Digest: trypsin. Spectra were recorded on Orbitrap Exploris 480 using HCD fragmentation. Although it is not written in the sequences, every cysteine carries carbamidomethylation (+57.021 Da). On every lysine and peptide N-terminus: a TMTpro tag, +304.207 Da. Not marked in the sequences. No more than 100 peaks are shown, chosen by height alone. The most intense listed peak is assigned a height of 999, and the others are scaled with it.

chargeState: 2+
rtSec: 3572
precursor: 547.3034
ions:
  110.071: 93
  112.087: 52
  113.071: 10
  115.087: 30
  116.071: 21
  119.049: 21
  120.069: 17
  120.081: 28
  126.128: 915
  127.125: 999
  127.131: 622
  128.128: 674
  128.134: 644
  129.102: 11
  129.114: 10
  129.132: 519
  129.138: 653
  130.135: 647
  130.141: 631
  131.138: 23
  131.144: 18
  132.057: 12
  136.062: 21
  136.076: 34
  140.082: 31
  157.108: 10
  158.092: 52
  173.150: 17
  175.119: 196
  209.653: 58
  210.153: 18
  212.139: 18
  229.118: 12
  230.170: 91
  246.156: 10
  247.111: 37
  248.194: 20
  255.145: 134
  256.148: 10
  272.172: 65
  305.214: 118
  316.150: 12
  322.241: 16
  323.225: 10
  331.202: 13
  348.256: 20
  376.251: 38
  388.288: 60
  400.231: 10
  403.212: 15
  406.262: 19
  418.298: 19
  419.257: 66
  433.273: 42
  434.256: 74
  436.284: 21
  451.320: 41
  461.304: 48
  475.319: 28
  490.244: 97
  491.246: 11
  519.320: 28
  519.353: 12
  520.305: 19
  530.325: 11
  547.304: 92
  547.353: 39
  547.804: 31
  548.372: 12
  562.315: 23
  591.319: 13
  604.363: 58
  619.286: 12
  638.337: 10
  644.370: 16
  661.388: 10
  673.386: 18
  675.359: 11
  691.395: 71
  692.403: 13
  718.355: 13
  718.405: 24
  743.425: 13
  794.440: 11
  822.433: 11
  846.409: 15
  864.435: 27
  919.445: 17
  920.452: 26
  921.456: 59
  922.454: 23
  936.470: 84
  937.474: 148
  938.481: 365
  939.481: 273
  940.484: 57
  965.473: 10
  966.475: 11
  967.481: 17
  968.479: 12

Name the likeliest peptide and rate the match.
#1 AVESMPR	very strong, 99%

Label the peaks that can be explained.
112.087 immonium R-17, 126.128 tag reporter, 127.125 tag reporter, 127.131 tag reporter, 128.128 tag reporter, 128.134 tag reporter, 129.114 immonium R, 129.132 tag reporter, 129.138 tag reporter, 130.135 tag reporter, 130.141 tag reporter, 131.138 tag reporter, 131.144 tag reporter, 157.108 y1-18, 158.092 y1-17, 175.119 y1, 255.145 y2-17, 256.148 y2-17 M+1, 272.172 y2, 305.214 whole tag, 316.150 int(VES), 348.256 a1, 376.251 b1, 403.212 y3, 475.319 b2, 490.244 y4, 491.246 y4 M+1, 547.304 precursor^2, 547.804 precursor^2 M+1, 604.363 b3, 619.286 y5, 673.386 b4-18, 691.395 b4, 692.403 b4 M+1, 718.355 y6, 794.440 a5, 822.433 b5

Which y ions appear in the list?
y1, y2, y3, y4, y5 and y6.

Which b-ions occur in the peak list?
b1, b2, b3, b4 and b5.